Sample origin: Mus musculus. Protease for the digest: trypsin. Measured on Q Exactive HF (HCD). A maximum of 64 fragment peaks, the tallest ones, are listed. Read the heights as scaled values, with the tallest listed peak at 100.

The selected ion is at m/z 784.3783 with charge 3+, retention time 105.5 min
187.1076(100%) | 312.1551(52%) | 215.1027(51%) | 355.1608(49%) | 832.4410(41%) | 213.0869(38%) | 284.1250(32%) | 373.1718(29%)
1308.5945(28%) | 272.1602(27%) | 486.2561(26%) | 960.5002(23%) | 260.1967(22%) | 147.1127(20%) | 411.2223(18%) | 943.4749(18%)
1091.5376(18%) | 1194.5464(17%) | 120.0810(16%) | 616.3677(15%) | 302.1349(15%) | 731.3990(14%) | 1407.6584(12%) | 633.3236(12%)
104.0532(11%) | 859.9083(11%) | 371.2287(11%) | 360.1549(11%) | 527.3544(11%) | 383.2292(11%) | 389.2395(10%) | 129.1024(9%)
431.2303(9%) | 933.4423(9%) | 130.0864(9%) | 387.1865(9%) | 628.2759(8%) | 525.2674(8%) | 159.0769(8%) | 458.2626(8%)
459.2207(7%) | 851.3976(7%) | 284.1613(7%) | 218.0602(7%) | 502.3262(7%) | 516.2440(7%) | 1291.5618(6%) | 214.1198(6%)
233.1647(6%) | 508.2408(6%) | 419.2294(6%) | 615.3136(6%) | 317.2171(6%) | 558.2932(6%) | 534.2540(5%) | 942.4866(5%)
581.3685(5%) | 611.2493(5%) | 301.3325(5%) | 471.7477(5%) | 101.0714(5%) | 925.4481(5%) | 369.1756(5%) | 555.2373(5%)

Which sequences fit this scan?
DVSALFPDVVNCMQTDNLELK, probability 0.99

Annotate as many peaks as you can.
101.0714,imm(Q)
104.0532,imm(M)
120.0810,imm(F)
129.1024,y1-H2O
130.0864,y1-NH3
147.1127,y1
159.0769,internal-SA
187.1076,a2
213.0869,internal-PD
214.1198,internal-VN
215.1027,b2
218.0602,internal-NC
260.1967,y2
272.1602,internal-SAL
284.1250,b3-H2O
302.1349,b3
312.1551,internal-PDV
355.1608,b4-H2O
360.1549,internal-FPD
371.2287,y3-H2O
373.1718,b4
389.2395,y3
411.2223,internal-PDVV
419.2294,internal-SALF
458.2626,a5
459.2207,internal-FPDV
471.7477,y8-H2O²⁺
486.2561,b5
502.3262,y4
525.2674,internal-PDVVN
615.3136,b6-H2O
616.3677,y5
628.2759,internal-PDVVNC
633.3236,b6
731.3990,y6
832.4410,y7
851.3976,y15-NH3²⁺
859.9083,y15²⁺
933.4423,y16²⁺
942.4866,y8-H2O
943.4749,y8-NH3
960.5002,y8
1091.5376,y9
1194.5464,y10
1291.5618,y11-NH3
1308.5945,y11
1407.6584,y12